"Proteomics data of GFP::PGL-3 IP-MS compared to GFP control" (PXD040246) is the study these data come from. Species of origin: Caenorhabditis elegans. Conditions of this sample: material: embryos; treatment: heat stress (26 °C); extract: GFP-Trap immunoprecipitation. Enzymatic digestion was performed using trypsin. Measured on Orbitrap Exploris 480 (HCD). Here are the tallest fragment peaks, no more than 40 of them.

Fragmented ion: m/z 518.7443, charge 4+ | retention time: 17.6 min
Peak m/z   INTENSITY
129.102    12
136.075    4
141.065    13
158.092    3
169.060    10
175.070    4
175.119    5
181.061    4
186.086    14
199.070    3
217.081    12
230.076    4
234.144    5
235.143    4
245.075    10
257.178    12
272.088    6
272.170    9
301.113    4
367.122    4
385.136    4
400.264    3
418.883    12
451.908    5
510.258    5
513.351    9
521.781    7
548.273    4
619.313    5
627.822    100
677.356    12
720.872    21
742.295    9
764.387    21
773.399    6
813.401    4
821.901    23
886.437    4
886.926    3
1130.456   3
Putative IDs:
- ANDEDSSVPDREEDIKPR [99%]
Molecular formula: C83H134N26O36; Theoretical neutral mass: 2070.9454 Da; Error: +1.3 ppm; Backbone bonds with an ion: 12 of 17; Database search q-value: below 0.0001; Precursor neutral mass: 2070.948 Da; Stretches of unproven order: A1-N2, P9-D10, R11-D14
Marked peaks:
ion	m/z
a2	158.092
b2-NH3	169.060
int SS	175.070
y1	175.119
b2	186.086
int DE-CO	217.081
int ND	230.076
int DE	245.075
y4 2+	257.178
y2	272.170
b3	301.113
y3	400.264
y10 3+	418.883
y11 3+	451.908
y4	513.351
y8 2+	521.781
y14 3+	548.273
y10-NH3 2+	619.313
y10 2+	627.822
y11 2+	677.356
y12 2+	720.872
int PDREED	742.295
y13 2+	764.387
y14 2+	821.901